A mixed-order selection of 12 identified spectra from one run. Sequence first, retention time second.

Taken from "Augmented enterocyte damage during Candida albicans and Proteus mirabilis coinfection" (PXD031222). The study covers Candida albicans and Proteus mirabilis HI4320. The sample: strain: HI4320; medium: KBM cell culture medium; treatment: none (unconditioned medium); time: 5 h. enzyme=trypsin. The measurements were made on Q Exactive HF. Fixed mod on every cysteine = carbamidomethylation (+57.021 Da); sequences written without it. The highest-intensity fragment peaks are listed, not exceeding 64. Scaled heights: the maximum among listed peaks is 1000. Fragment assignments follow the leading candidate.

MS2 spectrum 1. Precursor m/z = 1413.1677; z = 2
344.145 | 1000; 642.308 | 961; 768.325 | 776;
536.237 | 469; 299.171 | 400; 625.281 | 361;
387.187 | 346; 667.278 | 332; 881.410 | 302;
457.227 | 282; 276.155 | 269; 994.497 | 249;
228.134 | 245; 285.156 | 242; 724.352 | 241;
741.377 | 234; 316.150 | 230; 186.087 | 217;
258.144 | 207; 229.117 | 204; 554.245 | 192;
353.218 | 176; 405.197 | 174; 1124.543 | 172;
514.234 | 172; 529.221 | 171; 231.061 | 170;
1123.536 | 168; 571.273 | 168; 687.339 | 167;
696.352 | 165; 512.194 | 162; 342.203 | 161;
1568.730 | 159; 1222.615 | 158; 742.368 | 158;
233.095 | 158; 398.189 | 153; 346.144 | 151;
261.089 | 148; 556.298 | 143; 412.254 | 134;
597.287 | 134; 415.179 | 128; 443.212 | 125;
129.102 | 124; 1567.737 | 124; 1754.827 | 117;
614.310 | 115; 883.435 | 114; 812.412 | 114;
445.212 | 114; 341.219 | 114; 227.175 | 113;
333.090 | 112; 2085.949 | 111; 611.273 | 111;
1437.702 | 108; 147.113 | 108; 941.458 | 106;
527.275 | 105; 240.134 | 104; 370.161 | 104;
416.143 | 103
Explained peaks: 129.102 -> y1-H2O | 147.113 -> y1 | 186.087 -> internal-NA | 227.175 -> internal-IL | 228.134 -> internal-LN | 229.117 -> internal-DI | 231.061 -> b2 | 233.095 -> internal-TM | 258.144 -> y2-H2O | 261.089 -> internal-EM | 276.155 -> y2 | 285.156 -> internal-NAV | 299.171 -> internal-LNA | 316.150 -> a3 | 341.219 -> internal-ILN | 342.203 -> internal-DIL | 344.145 -> b3 | 346.144 -> internal-VMD | 387.187 -> y3-H2O | 405.197 -> y3 | 412.254 -> internal-ILNA | 443.212 -> internal-DVVE | 445.212 -> internal-VMDV | 457.227 -> b4 | 536.237 -> y4 | 554.245 -> b5-NH3 | 571.273 -> b5 | 614.310 -> a6 | 625.281 -> b6-NH3 | 642.308 -> b6 | 667.278 -> y5 | 724.352 -> b7-NH3 | 741.377 -> b7 | 768.325 -> y6 | 812.412 -> b8 | 881.410 -> y7 | 941.458 -> b9 | 994.497 -> y8 | 1123.536 -> y9 | 1124.543 -> y9 isotope | 1222.615 -> y10 | 1567.737 -> y13 | 1568.730 -> y13 isotope
First choice: DDILNAVAEMSVMDVVELITMMEEK, secure, 99%
RT: 202.9 min

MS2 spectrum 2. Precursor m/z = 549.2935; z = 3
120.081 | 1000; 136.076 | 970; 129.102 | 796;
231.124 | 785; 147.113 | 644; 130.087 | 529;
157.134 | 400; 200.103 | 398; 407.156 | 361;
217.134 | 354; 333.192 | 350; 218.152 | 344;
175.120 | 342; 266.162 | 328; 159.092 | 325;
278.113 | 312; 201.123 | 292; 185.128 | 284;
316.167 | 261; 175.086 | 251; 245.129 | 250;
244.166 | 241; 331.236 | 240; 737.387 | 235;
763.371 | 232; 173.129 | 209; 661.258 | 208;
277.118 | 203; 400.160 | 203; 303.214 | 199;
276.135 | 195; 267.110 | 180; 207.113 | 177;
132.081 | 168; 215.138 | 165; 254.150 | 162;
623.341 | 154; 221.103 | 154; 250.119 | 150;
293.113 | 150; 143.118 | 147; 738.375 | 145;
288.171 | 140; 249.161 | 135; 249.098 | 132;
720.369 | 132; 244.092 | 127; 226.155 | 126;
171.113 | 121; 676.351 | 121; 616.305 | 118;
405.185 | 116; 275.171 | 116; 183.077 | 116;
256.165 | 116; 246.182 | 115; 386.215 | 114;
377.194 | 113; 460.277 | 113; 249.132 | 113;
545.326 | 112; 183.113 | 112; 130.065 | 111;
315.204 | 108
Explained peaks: 120.081 -> Imm-F | 129.102 -> y1-H2O | 130.087 -> y1-NH3 | 136.076 -> Imm-Y | 147.113 -> y1 | 201.123 -> y2-NH3 | 218.152 -> y2 | 249.132 -> b2-NH3 | 266.162 -> b2 | 316.167 -> internal-PFA | 331.236 -> y3 | 407.156 -> internal-NYE | 460.277 -> y4 | 623.341 -> y5 | 737.387 -> y6
First choice: KHPFAQSLNYEIAK, secure, 99%
RT: 45.5 min

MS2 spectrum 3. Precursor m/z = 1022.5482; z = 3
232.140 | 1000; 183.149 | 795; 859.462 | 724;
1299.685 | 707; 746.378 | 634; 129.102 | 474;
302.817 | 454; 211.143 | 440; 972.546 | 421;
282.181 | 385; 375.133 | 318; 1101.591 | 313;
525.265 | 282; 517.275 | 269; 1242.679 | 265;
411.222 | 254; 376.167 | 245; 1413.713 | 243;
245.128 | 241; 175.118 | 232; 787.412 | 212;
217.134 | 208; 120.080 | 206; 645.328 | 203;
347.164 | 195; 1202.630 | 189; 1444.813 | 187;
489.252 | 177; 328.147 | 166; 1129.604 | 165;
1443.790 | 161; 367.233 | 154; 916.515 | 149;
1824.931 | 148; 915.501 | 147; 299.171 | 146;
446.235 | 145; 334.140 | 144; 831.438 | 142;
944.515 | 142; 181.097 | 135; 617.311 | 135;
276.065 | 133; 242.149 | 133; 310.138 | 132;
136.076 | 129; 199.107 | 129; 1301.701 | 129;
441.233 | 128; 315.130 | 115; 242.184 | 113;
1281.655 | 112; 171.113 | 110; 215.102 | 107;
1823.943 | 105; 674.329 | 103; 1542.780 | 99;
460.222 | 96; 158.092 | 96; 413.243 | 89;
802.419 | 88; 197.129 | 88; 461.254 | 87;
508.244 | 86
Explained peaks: 120.080 -> Imm-F | 158.092 -> y1-NH3 | 171.113 -> internal-GL | 175.118 -> y1 | 181.097 -> internal-PT-H2O | 183.149 -> internal-LP-CO | 199.107 -> internal-PT | 211.143 -> internal-LP | 215.102 -> b2 | 217.134 -> internal-PF-CO | 232.140 -> y2 | 242.149 -> internal-IQ | 242.184 -> internal-IK | 245.128 -> internal-PF | 282.181 -> internal-PIA | 299.171 -> internal-IQG | 310.138 -> internal-PTE-H2O | 315.130 -> internal-AEN | 328.147 -> internal-PTE | 347.164 -> y3 | 376.167 -> internal-PFM | 411.222 -> internal-PIAE | 441.233 -> internal-PTEI | 446.235 -> y4 | 489.252 -> internal-PFMI | 517.275 -> y5 | 525.265 -> internal-PIAEN | 617.311 -> internal-PFMIQ | 645.328 -> y6 | 674.329 -> internal-PFMIQG | 746.378 -> y7 | 831.438 -> b7 | 859.462 -> y8 | 944.515 -> b8 | 972.546 -> y9 | 1101.591 -> y10 | 1129.604 -> b10 | 1202.630 -> y11 | 1242.679 -> b11 | 1299.685 -> y12 | 1301.701 -> b24-H2O^2 | 1413.713 -> y13 | 1542.780 -> y14 | 1823.943 -> y17
First choice: VDIKPFMIQGLPIAENPTEILTQAVDGR, secure, 99%
RT: 171.0 min

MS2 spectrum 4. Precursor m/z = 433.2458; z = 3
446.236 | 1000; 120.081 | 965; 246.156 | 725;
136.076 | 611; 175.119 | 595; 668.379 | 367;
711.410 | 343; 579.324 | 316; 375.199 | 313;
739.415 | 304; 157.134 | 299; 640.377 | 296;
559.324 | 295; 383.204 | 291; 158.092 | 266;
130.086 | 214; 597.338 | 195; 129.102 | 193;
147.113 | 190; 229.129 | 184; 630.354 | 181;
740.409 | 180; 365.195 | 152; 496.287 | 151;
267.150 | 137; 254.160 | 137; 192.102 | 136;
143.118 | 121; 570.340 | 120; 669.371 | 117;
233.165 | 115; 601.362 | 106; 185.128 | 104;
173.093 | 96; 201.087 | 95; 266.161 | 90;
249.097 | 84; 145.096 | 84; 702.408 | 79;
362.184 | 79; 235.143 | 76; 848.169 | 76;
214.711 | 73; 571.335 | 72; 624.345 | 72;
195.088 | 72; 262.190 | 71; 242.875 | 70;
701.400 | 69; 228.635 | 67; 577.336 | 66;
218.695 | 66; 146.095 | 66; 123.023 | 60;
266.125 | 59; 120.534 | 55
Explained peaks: 145.096 -> internal-TA-CO | 157.134 -> internal-AI-CO | 158.092 -> y1-NH3 | 173.093 -> internal-TA | 175.119 -> y1 | 185.128 -> internal-AI | 192.102 -> b3^2 | 201.087 -> internal-AE | 229.129 -> y2-NH3 | 246.156 -> y2 | 254.160 -> b2 | 365.195 -> b3-H2O | 375.199 -> y3 | 383.204 -> b3 | 446.236 -> y4 | 496.287 -> b4 | 559.324 -> y5 | 579.324 -> b5-H2O | 597.338 -> b5 | 630.354 -> y6 | 640.377 -> a6 | 668.379 -> b6 | 701.400 -> y7 | 711.410 -> a7 | 739.415 -> b7
First choice: RPEITAAIAEAR, secure, 99%
RT: 41.1 min

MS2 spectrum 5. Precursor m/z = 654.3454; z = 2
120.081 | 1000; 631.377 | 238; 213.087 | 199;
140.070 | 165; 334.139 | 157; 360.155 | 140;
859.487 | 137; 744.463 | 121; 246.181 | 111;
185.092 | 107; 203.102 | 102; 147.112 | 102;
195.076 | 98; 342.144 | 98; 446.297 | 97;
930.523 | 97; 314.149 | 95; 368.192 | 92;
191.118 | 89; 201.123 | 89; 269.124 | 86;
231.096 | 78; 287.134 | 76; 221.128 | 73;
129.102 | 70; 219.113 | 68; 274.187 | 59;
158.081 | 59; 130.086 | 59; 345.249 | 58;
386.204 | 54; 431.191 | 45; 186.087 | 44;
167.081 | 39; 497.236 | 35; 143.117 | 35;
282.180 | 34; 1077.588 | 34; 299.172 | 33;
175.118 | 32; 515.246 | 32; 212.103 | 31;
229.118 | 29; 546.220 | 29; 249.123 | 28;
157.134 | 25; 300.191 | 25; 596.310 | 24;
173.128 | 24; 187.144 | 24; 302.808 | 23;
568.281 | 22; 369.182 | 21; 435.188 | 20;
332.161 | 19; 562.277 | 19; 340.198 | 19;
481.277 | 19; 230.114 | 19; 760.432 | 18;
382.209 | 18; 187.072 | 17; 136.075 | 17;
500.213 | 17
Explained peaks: 120.081 -> Imm-F | 129.102 -> y1-H2O | 130.086 -> y1-NH3 | 147.112 -> y1 | 173.128 -> internal-TV-CO | 186.087 -> internal-GQ | 187.072 -> internal-AD | 191.118 -> internal-FA-CO | 201.123 -> internal-TV | 203.102 -> a2 | 212.103 -> internal-QT-H2O | 213.087 -> b2-H2O | 219.113 -> internal-FA | 221.128 -> internal-TF-CO | 229.118 -> internal-DI | 230.114 -> internal-QT | 231.096 -> b2 | 246.181 -> y2 | 249.123 -> internal-TF | 269.124 -> internal-GQT-H2O | 282.180 -> internal-TVV-H2O | 287.134 -> internal-GQT | 299.172 -> internal-IGQ | 300.191 -> internal-TVV | 334.139 -> internal-FAD | 345.249 -> y3 | 360.155 -> b3-H2O | 386.204 -> internal-GQTV | 431.191 -> b4-H2O | 435.188 -> internal-TFAD | 446.297 -> y4 | 546.220 -> b5-H2O | 631.377 -> y6 | 744.463 -> y7 | 859.487 -> y8 | 930.523 -> y9 | 1077.588 -> y10
First choice: ETFADIGQTVVK, secure, 99%
RT: 76.8 min

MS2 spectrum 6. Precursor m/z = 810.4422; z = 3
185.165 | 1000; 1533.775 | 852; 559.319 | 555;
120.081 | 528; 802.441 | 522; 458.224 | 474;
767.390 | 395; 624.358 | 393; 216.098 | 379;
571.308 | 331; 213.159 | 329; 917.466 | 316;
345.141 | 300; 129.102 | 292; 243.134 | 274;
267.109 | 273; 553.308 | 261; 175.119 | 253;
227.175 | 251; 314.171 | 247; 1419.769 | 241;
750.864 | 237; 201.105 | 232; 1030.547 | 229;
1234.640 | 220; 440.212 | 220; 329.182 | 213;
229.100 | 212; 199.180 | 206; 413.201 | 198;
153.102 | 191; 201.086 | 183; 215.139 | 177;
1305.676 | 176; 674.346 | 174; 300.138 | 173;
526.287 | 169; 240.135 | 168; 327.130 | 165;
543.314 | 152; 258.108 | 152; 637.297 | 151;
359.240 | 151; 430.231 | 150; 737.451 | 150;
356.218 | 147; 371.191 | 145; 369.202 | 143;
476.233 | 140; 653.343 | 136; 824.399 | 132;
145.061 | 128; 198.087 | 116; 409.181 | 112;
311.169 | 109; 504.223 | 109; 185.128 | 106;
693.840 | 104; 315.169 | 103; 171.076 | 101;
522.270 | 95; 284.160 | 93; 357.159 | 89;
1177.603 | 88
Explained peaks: 120.081 -> Imm-F | 175.119 -> y1 | 185.165 -> a2 | 198.087 -> internal-SGA-H2O | 213.159 -> b2 | 216.098 -> internal-SGA | 258.108 -> internal-GAE | 300.138 -> internal-PMA | 314.171 -> internal-AEL | 345.141 -> internal-SGAE | 356.218 -> internal-ELL | 357.159 -> internal-PMAG | 359.240 -> y3 | 371.191 -> internal-GAEL | 504.223 -> internal-PMAGF | 559.319 -> y5 | 653.343 -> y12^2 | 674.346 -> y6 | 767.390 -> y14^2 | 802.441 -> y7 | 917.466 -> y8 | 1030.547 -> y9 | 1234.640 -> y11 | 1305.676 -> y12 | 1533.775 -> y14
First choice: LVSGAELLIPMAGFIDKDAELAR, secure, 99%
Probable co-eluting peptide: HEAALGAGAAHSEALNFIVNTILAEKPELSQQIAAIGHR, charge 5, m/z 810.43; its peaks: 267.109 -> b2 | 409.181 -> b4 | 522.270 -> b5 | 624.358 -> y6 | 1419.769 -> y13
RT: 163.5 min

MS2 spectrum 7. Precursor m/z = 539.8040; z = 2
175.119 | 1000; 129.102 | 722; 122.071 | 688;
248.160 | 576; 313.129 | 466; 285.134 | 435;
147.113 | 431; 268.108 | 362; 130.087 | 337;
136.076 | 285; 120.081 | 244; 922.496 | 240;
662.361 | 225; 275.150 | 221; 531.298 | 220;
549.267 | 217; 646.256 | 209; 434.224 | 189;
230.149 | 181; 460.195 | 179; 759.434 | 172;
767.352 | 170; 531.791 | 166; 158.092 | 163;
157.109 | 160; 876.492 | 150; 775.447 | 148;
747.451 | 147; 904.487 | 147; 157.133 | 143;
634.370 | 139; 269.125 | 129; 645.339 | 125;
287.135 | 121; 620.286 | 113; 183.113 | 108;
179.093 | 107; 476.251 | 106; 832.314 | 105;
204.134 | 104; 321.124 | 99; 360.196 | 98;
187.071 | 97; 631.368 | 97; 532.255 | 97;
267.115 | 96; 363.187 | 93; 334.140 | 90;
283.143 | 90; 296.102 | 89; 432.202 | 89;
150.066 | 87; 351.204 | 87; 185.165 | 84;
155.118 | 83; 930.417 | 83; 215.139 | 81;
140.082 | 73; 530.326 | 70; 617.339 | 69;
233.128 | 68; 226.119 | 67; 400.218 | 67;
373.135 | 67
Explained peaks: 136.076 -> Imm-Y | 157.109 -> y1-H2O | 158.092 -> y1-NH3 | 175.119 -> y1 | 287.135 -> y2-NH3 | 400.218 -> y3-NH3 | 530.326 -> y4 | 532.255 -> b4-NH3 | 634.370 -> a5 | 645.339 -> b5-NH3 | 662.361 -> b5 | 747.451 -> a6 | 759.434 -> y6 | 775.447 -> b6 | 876.492 -> a7 | 904.487 -> b7 | 922.496 -> y7
First choice: RYQTIIER, secure, 99%
RT: 22.6 min

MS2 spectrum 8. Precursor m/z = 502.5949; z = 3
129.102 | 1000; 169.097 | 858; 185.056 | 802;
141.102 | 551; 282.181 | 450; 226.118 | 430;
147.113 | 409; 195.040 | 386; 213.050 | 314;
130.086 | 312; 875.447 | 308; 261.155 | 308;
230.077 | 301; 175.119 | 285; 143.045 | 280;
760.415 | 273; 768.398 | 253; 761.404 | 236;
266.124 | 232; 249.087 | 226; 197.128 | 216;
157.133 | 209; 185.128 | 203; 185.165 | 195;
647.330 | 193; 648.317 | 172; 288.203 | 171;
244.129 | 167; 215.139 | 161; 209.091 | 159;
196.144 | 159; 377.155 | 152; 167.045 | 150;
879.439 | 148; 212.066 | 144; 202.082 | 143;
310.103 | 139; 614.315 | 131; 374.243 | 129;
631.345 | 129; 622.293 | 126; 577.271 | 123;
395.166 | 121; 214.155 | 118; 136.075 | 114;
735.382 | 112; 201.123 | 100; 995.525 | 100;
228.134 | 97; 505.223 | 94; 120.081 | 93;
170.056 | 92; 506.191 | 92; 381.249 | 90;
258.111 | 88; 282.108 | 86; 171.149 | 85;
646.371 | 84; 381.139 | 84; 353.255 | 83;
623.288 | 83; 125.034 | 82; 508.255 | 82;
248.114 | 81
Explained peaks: 129.102 -> y1-H2O | 130.086 -> y1-NH3 | 147.113 -> y1 | 202.082 -> a2 | 212.066 -> b2-H2O | 213.050 -> b2-NH3 | 230.077 -> b2 | 244.129 -> y2-NH3 | 261.155 -> y2 | 282.181 -> internal-PAL | 310.103 -> b3-NH3 | 374.243 -> y3 | 377.155 -> internal-HQE-H2O | 381.139 -> b4-NH3 | 381.249 -> internal-PALV | 395.166 -> internal-HQE | 614.315 -> y5-NH3 | 631.345 -> y5 | 646.371 -> internal-PALVQH | 768.398 -> y6 | 879.439 -> y7-NH3 | 995.525 -> y8
First choice: DNPALVQHQELNK, secure, 99%
RT: 24.9 min

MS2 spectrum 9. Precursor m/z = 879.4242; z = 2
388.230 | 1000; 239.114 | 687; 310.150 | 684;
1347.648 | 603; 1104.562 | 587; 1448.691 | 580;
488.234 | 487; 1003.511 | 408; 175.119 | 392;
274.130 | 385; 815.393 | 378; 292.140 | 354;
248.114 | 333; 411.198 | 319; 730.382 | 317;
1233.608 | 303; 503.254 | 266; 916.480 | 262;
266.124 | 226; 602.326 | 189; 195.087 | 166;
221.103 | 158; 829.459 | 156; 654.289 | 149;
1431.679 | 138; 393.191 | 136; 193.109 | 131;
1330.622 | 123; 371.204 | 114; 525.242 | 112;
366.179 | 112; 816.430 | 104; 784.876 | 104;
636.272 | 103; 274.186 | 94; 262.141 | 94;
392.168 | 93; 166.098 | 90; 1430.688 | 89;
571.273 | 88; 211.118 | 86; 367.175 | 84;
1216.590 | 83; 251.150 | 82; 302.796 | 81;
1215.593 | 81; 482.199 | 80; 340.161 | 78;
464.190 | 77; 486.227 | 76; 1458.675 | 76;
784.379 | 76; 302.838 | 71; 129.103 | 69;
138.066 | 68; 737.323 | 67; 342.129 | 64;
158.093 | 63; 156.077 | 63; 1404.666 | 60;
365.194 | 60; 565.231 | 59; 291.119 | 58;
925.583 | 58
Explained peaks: 158.093 -> y1-NH3 | 175.119 -> y1 | 211.118 -> internal-TH-CO | 221.103 -> internal-TH-H2O | 239.114 -> internal-TH | 274.186 -> y2 | 292.140 -> b3-H2O | 310.150 -> b3 | 340.161 -> internal-THT | 371.204 -> y3-NH3 | 388.230 -> y3 | 393.191 -> b4-H2O | 411.198 -> b4 | 482.199 -> internal-HTNE | 486.227 -> y4-NH3 | 503.254 -> y4 | 525.242 -> b5 | 602.326 -> y5 | 636.272 -> b6-H2O | 654.289 -> b6 | 730.382 -> y6 | 737.323 -> b7-H2O | 784.379 -> y14-H2O^2 | 784.876 -> y14-NH3^2 | 829.459 -> y7 | 916.480 -> y8 | 1003.511 -> y9 | 1104.562 -> y10 | 1215.593 -> y11-H2O | 1216.590 -> y11-NH3 | 1233.608 -> y11 | 1330.622 -> y12-NH3 | 1347.648 -> y12 | 1430.688 -> y13-H2O | 1431.679 -> y13-NH3 | 1448.691 -> y13
First choice: ATHTNETSSVQVDNVR, secure, 99%
RT: 20.9 min

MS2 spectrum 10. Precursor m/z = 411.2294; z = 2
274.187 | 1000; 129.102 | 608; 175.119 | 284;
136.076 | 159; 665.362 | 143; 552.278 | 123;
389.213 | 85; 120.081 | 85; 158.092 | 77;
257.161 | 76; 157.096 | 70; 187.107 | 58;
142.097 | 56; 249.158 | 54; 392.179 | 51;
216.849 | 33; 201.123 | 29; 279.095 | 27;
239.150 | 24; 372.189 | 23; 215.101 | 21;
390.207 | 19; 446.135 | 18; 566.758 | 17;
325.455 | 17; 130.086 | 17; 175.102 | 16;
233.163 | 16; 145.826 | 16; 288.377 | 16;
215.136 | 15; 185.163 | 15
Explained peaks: 129.102 -> a2 | 136.076 -> Imm-Y | 157.096 -> b2 | 158.092 -> y1-NH3 | 175.119 -> y1 | 187.107 -> internal-DV-CO | 215.101 -> internal-DV | 257.161 -> y2-NH3 | 274.187 -> y2 | 279.095 -> internal-YD | 372.189 -> y3-NH3 | 389.213 -> y3 | 392.179 -> internal-LYD | 552.278 -> y4 | 665.362 -> y5
First choice: GVLYDVR, secure, 99%
RT: 36.6 min

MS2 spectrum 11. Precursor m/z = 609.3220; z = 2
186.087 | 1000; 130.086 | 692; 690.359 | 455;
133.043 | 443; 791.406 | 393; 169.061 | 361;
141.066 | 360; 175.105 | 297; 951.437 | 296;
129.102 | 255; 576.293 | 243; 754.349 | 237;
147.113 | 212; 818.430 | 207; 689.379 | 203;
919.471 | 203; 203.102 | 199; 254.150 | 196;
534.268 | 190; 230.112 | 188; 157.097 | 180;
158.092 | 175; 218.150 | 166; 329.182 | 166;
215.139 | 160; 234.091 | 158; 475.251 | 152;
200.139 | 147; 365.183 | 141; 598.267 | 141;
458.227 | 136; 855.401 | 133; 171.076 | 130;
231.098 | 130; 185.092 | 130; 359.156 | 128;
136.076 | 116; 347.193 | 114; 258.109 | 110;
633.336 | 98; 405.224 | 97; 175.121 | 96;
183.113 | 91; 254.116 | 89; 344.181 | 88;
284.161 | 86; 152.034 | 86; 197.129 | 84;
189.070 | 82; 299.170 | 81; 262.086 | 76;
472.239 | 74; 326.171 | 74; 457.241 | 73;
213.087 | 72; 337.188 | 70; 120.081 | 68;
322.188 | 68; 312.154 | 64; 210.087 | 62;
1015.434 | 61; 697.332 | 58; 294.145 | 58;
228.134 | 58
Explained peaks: 129.102 -> y1-H2O | 130.086 -> y1-NH3 | 147.113 -> y1 | 158.092 -> a2 | 169.061 -> b2-NH3 | 186.087 -> b2 | 200.139 -> y2-H2O | 218.150 -> y2 | 299.170 -> b3 | 326.171 -> internal-LTE-H2O | 329.182 -> y3-H2O | 344.181 -> internal-LTE | 347.193 -> y3 | 359.156 -> internal-TQE | 457.241 -> y4-H2O | 458.227 -> y4-NH3 | 472.239 -> internal-ELTQ | 475.251 -> y4 | 576.293 -> y5 | 689.379 -> y6 | 818.430 -> y7 | 919.471 -> y8
First choice: ANLTELTQEAK, secure, 99%
Probable co-eluting peptide: TTCTGVEM[+15.9949]FR, charge 2, m/z 609.27; its peaks: 203.102 -> b2 | 322.188 -> y2 | 598.267 -> y4 | 697.332 -> y5 | 855.401 -> y7 | 1015.434 -> y8
RT: 43.2 min

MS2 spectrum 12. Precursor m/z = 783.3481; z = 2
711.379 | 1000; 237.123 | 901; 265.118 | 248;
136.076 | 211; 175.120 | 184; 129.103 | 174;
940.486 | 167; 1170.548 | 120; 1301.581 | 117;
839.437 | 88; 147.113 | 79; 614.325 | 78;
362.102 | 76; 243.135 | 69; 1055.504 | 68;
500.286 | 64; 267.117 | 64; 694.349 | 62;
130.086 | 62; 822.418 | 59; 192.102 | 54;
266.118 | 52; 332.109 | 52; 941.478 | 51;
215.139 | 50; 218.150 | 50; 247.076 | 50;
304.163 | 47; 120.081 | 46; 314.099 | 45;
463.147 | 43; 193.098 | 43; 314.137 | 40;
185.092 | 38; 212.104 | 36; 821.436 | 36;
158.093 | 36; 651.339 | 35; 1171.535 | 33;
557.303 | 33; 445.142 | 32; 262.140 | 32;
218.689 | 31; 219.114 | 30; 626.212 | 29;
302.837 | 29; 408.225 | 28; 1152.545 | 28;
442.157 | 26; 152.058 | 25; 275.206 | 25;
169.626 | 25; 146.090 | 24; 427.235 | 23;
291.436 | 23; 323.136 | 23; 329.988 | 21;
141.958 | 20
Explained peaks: 136.076 -> Imm-Y | 158.093 -> y1-NH3 | 175.120 -> y1 | 212.104 -> internal-PGG | 237.123 -> a2 | 247.076 -> internal-MD | 265.118 -> b2 | 304.163 -> y2 | 314.099 -> internal-DDT-H2O | 332.109 -> internal-DDT | 362.102 -> internal-MDD | 408.225 -> internal-PGGPV | 463.147 -> internal-MDDT | 500.286 -> y4 | 557.303 -> y5 | 614.325 -> y6 | 626.212 -> b5 | 694.349 -> y7-NH3 | 711.379 -> y7 | 821.436 -> y8-H2O | 822.418 -> y8-NH3 | 839.437 -> y8 | 940.486 -> y9 | 1055.504 -> y10 | 1152.545 -> y11-H2O | 1170.548 -> y11 | 1301.581 -> y12
First choice: TYMDDTQPGGPVER, secure, 99%
RT: 37.2 min